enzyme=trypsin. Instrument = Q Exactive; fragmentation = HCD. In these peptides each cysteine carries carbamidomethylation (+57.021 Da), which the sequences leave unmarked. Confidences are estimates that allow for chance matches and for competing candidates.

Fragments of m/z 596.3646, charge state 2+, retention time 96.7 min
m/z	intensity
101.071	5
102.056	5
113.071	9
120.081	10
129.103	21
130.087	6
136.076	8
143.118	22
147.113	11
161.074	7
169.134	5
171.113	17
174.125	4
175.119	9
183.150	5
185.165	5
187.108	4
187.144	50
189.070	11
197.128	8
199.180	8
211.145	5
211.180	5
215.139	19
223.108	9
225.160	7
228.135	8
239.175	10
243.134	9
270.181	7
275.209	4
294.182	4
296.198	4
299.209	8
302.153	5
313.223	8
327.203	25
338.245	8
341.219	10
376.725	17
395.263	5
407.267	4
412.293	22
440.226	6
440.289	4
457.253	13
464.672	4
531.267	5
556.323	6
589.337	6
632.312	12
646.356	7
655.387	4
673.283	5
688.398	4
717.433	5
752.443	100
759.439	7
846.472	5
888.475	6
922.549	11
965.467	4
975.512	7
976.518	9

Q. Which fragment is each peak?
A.
m/z 175.119: y1 +R
m/z 457.253: y4 +PNA
m/z 556.323: y5 +V
m/z 655.387: y6 +V
m/z 752.443: y7 +P
m/z 376.725: y7 2+
m/z 922.549: y9 +GL
m/z 171.113: b2 +GI
m/z 270.181: b3 +V
m/z 327.203: b4 +G
m/z 440.289: b5 +L
m/z 440.226: y4-NH3
m/z 143.118: a2
m/z 299.209: a4
m/z 412.293: a5
m/z 296.198: internal PVV

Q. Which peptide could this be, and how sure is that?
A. GIVGLPVVPNAR [confident, 99%]

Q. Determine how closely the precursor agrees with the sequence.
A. Computed m/z 596.3640, giving +0.9 ppm error.

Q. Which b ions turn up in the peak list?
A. b2, b3, b4 and b5.

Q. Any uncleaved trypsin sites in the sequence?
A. None.

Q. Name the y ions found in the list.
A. y1, y4, y5, y6, y7 and y9.